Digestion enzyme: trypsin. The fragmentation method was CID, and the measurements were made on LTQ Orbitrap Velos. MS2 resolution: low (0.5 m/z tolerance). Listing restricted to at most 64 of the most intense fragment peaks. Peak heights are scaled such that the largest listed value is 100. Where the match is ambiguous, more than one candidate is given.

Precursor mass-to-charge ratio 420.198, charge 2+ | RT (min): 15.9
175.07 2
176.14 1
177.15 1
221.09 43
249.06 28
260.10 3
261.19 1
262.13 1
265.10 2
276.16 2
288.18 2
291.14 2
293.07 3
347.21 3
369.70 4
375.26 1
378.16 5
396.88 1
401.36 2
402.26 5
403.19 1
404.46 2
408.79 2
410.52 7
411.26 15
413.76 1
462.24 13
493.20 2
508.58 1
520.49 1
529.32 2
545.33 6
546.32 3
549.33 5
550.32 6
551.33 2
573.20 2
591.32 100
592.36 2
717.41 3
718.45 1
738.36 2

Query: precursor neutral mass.
838.381 Da [(m/z − 1.00728) × 2].

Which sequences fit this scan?
TFEDATR
How sure: 0.99

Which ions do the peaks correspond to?
| m/z | ion |
|---|---|
| 347.21 | y3 |
| 462.24 | y4 |
| 591.32 | y5 |
| 738.36 | y6 |
| 369.70 | y6++ |
| 249.06 | b2 |
| 378.16 | b3 |
| 493.20 | b4 |
| 573.20 | y5-H2O |
| 221.09 | a2 |
| 411.26 | parent-H2O++ |
| 592.36 | y5 isotope |

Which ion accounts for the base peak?
The peak at m/z 591.32 is assigned to y5, which represents the last 5 residues (EDATR), charge 1+.

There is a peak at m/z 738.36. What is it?
The identity of the m/z 738.36 peak is y6: the last 6 residues (FEDATR), charge 1+.